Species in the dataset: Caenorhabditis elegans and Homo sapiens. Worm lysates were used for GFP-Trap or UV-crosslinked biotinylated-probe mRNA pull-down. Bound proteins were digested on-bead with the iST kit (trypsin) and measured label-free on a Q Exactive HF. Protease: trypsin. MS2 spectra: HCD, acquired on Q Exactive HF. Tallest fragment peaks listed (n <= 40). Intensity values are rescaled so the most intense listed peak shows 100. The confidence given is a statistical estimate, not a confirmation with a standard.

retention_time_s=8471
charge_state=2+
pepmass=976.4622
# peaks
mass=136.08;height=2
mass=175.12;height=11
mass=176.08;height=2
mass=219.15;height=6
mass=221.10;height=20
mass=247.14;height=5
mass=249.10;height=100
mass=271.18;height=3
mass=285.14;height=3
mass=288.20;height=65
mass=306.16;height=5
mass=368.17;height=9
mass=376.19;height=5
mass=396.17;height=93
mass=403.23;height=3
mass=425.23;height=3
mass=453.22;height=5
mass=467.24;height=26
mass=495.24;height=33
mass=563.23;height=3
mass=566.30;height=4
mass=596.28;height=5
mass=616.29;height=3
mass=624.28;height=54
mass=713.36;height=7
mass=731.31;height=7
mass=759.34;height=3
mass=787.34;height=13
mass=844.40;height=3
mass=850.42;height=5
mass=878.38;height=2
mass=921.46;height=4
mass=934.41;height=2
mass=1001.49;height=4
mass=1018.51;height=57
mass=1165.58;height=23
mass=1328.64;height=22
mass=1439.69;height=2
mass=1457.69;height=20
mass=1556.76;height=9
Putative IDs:
- [Gln->pyro-Glu]-QHFVEYFPAHFYDLR	confident, 99%
Modified residues: cyclisation to pyroglutamate on the N-terminus; Theoretical neutral mass: 1950.9053 Da; Mass error: +2.3 ppm; Intensity explained: 98%; Bond coverage: 13 of 14; Protein's organism: Caenorhabditis elegans; Observed mass: 1950.910 Da
Annotation:
- 249.10: b2
- 396.17: b3
- 288.20: y2
- 1018.51: y8
- 624.28: b5
- 495.24: b4
- 467.24: a4
- 1165.58: y9
- 1328.64: y10
- 1457.69: y11
- 221.10: a2
- 787.34: b6
- 175.12: y1
- 368.17: a3
- 1556.76: y12
- 713.36: y5
- 731.31: internal PAHFYD
- 219.15: internal FV-28
- 850.42: y6
- 596.28: a5
- 376.19: internal FVE
- 247.14: internal FV
- 306.16: internal PAH
- 453.22: internal FPAH
- 921.46: y7
- 1001.49: y8-17
- 566.30: y4
- 759.34: a6
- 403.23: y3
- 563.23: internal HFYD
- 616.29: internal PAHFY
- 271.18: y2-17
- 285.14: internal HF
- 1439.69: y11-18
- 136.08: Y immonium
- 934.41: b7